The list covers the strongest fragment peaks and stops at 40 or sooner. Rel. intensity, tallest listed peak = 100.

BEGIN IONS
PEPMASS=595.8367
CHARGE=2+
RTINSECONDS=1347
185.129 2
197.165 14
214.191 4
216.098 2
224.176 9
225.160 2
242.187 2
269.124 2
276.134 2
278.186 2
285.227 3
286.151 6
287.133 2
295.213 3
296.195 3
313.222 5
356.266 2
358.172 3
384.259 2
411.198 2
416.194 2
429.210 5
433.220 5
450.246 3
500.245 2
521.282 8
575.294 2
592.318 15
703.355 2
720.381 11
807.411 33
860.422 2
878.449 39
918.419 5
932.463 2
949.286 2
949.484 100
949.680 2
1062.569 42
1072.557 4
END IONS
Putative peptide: KLAASQAAFQR (firm)
PTMs: none; Molecular formula: C52H87N17O15; Intensity explained: 88%; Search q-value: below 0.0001; Protein's organism: Leishmania mexicana; Precursor neutral mass: 1189.659 Da; Order not fixed by the main ion series: F9-R11
Interpreted peaks: {"LA internal": 185.129, "a2": 214.191, "SQ internal": 216.098, "b2-H2O": 224.176, "b2-NH3": 225.160, "b2": 242.187, "ASQ-H2O internal": 269.124, "FQ internal": 276.134, "a3": 285.227, "y2-NH3": 286.151, "ASQ internal": 287.133, "b3-H2O": 295.213, "b3-NH3": 296.195, "b3": 313.222, "a4": 356.266, "AASQ internal": 358.172, "b4": 384.259, "y3-NH3": 433.220, "y3": 450.246, "y4": 521.282, "y5-NH3": 575.294, "y5": 592.318, "y6-NH3": 703.355, "y6": 720.381, "y7": 807.411, "y8": 878.449, "y9-NH3": 932.463, "y9": 949.484, "y10": 1062.569}

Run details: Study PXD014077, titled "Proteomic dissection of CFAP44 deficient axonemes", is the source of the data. The analysed material came from Leishmania mexicana MHOM/GT/2001/U1103. Promastigotes extracted with 1% octylglucoside, then 1M NaCl; flagellar skeletons purified by sucrose gradient centrifugation; FASP tryptic digestion; LC-MS/MS on Q Exactive; label-free quantitation (SINQ). Recorded for this sample: strain: MHOM/GT/2001/U1103 Cas9 T7; material: flagellar skeletons (axonemes) of promastigotes; genotype: parental (Cas9 T7); extract: detergent- and salt-insoluble flagellar skeleton fraction. Peptides were produced with trypsin as the protease. Fragment spectra were generated by HCD and measured on Q Exactive.